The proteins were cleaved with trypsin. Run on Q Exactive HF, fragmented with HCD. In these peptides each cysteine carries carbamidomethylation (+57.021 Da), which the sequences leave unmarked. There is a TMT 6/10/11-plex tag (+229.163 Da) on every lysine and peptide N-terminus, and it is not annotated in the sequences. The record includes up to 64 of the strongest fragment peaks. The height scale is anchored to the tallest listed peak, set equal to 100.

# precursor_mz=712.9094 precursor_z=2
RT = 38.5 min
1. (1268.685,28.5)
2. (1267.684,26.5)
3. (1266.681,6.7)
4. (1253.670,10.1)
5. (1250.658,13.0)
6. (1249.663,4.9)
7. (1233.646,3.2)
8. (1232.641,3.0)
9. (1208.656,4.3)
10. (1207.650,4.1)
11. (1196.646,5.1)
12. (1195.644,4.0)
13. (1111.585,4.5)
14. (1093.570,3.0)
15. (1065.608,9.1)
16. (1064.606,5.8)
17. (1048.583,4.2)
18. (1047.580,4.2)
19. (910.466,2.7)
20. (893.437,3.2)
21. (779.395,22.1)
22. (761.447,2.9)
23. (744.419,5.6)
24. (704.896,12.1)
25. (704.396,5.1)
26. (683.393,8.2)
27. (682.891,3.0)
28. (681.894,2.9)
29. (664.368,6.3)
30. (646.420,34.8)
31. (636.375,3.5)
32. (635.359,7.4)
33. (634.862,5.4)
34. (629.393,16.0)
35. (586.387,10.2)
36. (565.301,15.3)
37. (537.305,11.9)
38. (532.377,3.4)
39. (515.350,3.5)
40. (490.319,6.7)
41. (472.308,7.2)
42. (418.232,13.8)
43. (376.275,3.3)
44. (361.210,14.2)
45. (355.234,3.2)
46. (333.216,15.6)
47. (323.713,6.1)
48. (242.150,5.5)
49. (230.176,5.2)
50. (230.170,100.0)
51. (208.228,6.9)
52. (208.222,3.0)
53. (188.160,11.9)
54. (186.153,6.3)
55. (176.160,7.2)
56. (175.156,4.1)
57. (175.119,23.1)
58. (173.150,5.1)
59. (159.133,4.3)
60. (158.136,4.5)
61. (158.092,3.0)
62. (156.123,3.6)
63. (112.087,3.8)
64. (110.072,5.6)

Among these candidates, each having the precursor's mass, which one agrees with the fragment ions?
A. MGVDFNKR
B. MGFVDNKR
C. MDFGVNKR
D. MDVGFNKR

Answer: B (MGFVDNKR). Matched b and y ions: 8 for A, 11 for B, 7 for C and 7 for D.

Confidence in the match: secure, 99%
Peaks accounted for: 112.09 imm(R-NH3), 158.09 y1-NH3, 175.12 y1, 230.17 intact tag, 333.22 a1, 361.21 b1, 418.23 b2, 515.35 y2-NH3, 532.38 y2, 537.31 a3, 565.30 b3, 629.39 y3-NH3, 636.38 a4, 646.42 y3, 664.37 b4, 704.40 precursor-NH3++, 744.42 y4-NH3, 761.45 y4, 779.40 b5, 893.44 b6, 1047.58 y7-NH3, 1048.58 y7-NH3 M+1, 1064.61 y7